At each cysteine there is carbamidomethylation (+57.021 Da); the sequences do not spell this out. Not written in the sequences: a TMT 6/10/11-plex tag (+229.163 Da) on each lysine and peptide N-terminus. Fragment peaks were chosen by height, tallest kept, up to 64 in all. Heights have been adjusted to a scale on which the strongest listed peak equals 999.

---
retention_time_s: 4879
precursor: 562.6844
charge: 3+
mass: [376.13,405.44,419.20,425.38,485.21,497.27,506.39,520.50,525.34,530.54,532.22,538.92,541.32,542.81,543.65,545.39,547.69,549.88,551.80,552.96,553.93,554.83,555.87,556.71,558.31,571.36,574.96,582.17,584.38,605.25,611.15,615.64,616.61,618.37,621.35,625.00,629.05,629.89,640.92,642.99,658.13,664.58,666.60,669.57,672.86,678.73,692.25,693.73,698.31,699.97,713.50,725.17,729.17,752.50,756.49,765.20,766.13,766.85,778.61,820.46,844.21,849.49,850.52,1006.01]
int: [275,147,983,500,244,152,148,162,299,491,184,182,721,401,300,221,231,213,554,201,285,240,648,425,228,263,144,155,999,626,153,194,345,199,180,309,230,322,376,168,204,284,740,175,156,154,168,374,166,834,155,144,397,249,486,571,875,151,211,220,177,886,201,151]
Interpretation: AALVPRPPAPAGALR
How sure: 0.99
Modifications: only the fixed ones
Molecular formula: C74[13C]4H133N22[15N]O18
Calculated monoisotopic mass: 1685.0303 Da
Intensity explained: 32%
Backbone bonds with an ion: 8 of 14
Protein match: Voltage-gated potassium channel subunit beta-3 (KCNAB3, O43448)
Location: 55-69
Taxon: Homo sapiens
Marked peaks: 419.20 (b6 2+), 425.38 (y9 2+), 485.21 (b3), 551.80 (y11 2+ or b9 2+), 584.38 (y6 or b4), 658.13 (y13 2+), 664.58 (b12 2+), 693.73 (y14 2+), 699.97 (b13 2+), 752.50 (y8), 756.49 (b14 2+), 849.49 (y9), 850.52 (y9 isotope)

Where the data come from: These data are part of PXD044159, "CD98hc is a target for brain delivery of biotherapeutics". Origin (species): Homo sapiens. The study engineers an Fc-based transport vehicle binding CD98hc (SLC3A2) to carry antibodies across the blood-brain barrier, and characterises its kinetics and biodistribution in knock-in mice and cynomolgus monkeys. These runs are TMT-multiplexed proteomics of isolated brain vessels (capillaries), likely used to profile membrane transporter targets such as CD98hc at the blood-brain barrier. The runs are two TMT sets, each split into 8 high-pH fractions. The protease used was trypsin. Instrument: Orbitrap Fusion; fragmentation: CID. Expect fragment mass errors of up to 0.5 m/z.